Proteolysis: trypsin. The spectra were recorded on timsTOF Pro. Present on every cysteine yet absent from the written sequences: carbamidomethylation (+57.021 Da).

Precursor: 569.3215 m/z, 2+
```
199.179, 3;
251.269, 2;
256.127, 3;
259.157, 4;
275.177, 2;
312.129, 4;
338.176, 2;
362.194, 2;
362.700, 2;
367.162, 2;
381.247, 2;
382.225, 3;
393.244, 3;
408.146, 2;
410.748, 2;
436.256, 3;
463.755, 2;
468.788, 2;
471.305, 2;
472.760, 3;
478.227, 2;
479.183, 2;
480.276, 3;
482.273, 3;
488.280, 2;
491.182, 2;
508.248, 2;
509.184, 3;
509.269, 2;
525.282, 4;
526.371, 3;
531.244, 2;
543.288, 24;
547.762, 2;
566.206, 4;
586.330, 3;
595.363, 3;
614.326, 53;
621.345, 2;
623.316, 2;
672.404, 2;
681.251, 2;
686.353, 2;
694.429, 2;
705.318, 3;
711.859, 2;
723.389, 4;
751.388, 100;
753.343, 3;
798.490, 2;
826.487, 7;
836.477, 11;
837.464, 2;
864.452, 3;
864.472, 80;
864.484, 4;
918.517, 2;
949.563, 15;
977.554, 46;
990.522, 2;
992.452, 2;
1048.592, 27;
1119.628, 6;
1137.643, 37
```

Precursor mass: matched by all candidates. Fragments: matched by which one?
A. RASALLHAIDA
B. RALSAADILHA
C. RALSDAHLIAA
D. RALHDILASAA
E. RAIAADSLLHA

It's C: RALSDAHLIAA.

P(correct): 0.99
Fragment assignments: b7 at 751.388; b8 at 864.472; b6 at 614.326; b9 at 977.554; precursor at 1137.643; b10 at 1048.592; b5 at 543.288; a9 at 949.563; a8 at 836.477; a7 at 723.389; b5-H2O at 525.282; a6 at 586.330; y6 at 595.363; y10-H2O(2+) at 482.273; b9-H2O(2+) at 480.276